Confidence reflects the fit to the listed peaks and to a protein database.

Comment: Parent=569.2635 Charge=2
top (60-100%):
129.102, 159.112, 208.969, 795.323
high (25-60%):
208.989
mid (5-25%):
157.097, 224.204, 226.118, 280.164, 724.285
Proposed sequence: GVSVATDC[Carbamidomethyl]NSK (prob. 0.90)
Modifications: carbamidomethylation on C8; Explained intensity: 51%; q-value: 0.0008; Observed mass: 1136.512 Da; Residues whose order the peaks leave open: G1-V2, S3-V4, T6-K11
Ion assignments: a2 (129.102), b2 (157.097), b3-H2O (226.118), y6 (724.285), y7 (795.323)

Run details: Source organism: Amycolatopsis mediterranei S699. Recorded for this sample: material: cells. Digestion: trypsin. What were the spectra measured on? Q Exactive.